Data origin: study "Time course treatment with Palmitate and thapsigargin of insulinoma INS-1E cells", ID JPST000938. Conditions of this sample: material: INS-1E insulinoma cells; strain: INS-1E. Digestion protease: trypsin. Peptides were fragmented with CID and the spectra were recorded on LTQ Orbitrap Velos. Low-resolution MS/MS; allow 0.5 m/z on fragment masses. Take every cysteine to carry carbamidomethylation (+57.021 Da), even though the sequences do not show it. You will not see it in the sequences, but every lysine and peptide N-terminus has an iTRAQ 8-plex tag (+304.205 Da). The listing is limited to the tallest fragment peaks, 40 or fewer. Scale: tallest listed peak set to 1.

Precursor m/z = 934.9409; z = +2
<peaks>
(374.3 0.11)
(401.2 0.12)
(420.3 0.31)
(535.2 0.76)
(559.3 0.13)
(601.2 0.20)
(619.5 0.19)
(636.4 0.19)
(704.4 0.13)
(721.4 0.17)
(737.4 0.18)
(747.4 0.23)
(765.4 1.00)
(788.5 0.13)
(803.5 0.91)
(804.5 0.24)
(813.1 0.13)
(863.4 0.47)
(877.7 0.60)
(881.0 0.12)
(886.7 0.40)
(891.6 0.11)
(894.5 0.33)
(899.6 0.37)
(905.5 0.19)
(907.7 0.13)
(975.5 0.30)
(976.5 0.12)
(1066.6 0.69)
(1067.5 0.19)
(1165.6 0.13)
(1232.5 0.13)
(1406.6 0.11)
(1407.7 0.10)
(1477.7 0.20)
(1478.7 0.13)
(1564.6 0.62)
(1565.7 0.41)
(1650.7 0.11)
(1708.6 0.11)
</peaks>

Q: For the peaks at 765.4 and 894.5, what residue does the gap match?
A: With a residue mass of 129.0, glutamate (E) matches the gap of 129.1.

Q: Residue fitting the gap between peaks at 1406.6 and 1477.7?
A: A difference of 71.1 is observed; it matches alanine (A), residue mass 71.0.

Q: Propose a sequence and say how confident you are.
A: SASSGAEGDVSSEREP
Confidence: secure, 99%

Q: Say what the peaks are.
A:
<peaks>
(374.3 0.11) ?
(401.2 0.12) y3
(420.3 0.31) ?
(535.2 0.76) ?
(559.3 0.13) ?
(601.2 0.20) ?
(619.5 0.19) b4-H2O
(636.4 0.19) ?
(704.4 0.13) y6
(721.4 0.17) ?
(737.4 0.18) a6
(747.4 0.23) b6-H2O
(765.4 1.00) b6
(788.5 0.13) ?
(803.5 0.91) y7
(804.5 0.24) y7 isotope
(813.1 0.13) b14++
(863.4 0.47) ?
(877.7 0.60) b15++
(881.0 0.12) ?
(886.7 0.40) ?
(891.6 0.11) ?
(894.5 0.33) b7
(899.6 0.37) ?
(905.5 0.19) ?
(907.7 0.13) ?
(975.5 0.30) y9
(976.5 0.12) y9 isotope
(1066.6 0.69) b9
(1067.5 0.19) b9 isotope
(1165.6 0.13) b10
(1232.5 0.13) y12
(1406.6 0.11) y14
(1407.7 0.10) y14 isotope
(1477.7 0.20) y15
(1478.7 0.13) y15 isotope
(1564.6 0.62) ?
(1565.7 0.41) ?
(1650.7 0.11) ?
(1708.6 0.11) ?
</peaks>

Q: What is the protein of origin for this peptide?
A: D-aminoacyl-tRNA deacylase (Dtd1, B0K014, Rattus norvegicus), residues 194 to 209.

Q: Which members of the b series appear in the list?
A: b6, b7, b9, b10, b14 and b15.

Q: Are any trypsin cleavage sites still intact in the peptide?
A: No cut occurred after R14, so the count is 1.